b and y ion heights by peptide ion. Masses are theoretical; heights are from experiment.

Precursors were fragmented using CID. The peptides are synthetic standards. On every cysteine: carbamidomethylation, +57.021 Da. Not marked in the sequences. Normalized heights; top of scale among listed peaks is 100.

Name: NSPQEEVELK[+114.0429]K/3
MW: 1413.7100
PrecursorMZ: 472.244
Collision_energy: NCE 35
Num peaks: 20
147.113 1 y1
202.082 13 b2
251.671 2 y3²⁺
316.192 5 y4²⁺
365.727 12 y5²⁺
389.251 10 y2
427.194 1 b4
430.248 3 y6²⁺
494.769 2 y7²⁺
502.335 18 y3
556.236 2 b5
558.798 1 y8²⁺
607.325 100 y9²⁺
631.377 28 y4
634.810 2 b10²⁺
650.841 20 y10²⁺
685.279 9 b6
730.446 5 y5
784.347 2 b7
913.390 2 b8

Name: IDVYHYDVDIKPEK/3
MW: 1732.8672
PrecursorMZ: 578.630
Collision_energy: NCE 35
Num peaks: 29
229.118 9 b2
307.697 34 y5²⁺
328.187 5 b3
365.211 3 y6²⁺
373.208 22 y3
414.745 46 y7²⁺
453.703 3 b7²⁺
472.258 1 y8²⁺
491.250 1 b4
501.303 8 y4
503.237 41 b8²⁺
553.790 12 y9²⁺
560.751 7 b9²⁺
614.387 14 y5
622.320 19 y10²⁺
628.309 5 b5
703.851 49 y11²⁺
729.414 11 y6
753.385 100 y12²⁺
791.372 1 b6
794.388 17 b13²⁺
810.899 82 y13²⁺
828.483 3 y7
906.399 26 b7
943.509 4 y8
1005.468 4 b8
1106.573 3 y9
1120.495 25 b9
1233.579 5 b10

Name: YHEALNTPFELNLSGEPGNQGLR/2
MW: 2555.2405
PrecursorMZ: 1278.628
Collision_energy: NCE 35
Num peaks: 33
430.172 8 b3
473.283 3 y4
501.209 6 b4
587.326 3 y5
614.293 15 b5
644.347 2 y6
728.336 13 b6
741.400 100 y7
742.379 34 y14²⁺
829.384 28 b7
870.443 7 y8
926.437 1 b8
927.464 27 y9
1014.496 41 y10
1028.526 1 y19²⁺
1073.505 5 b9
1127.580 18 y11
1128.566 13 y21²⁺
1197.096 3 y22²⁺
1202.548 17 b10
1241.623 33 y12
1315.632 16 b11
1354.707 27 y13
1429.675 10 b12
1483.750 13 y14
1542.759 20 b13
1629.791 10 b14
1630.818 13 y15
1686.812 4 b15
1727.871 92 y16
1815.855 43 b16
1828.919 22 y17
1942.962 20 y18

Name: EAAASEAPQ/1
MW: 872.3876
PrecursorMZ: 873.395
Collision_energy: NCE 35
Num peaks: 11
244.129 1 y2
315.166 6 y3
343.161 2 b4
430.193 4 b5
444.209 1 y4
531.241 4 y5
559.236 9 b6
602.278 8 y6
630.273 100 b7
673.315 4 y7
727.326 11 b8

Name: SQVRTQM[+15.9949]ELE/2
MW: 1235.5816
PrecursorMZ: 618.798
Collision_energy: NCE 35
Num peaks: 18
216.098 3 b2
261.145 5 y2
315.166 2 b3
390.187 3 y3
424.208 1 b7²⁺
471.267 9 b4
488.729 17 b8²⁺
537.222 21 y4
545.271 100 b9²⁺
572.315 2 b5
665.281 1 y5
700.374 6 b6
766.329 3 y6
847.409 8 b7
922.430 5 y7
976.452 15 b8
1021.498 5 y8
1089.536 7 b9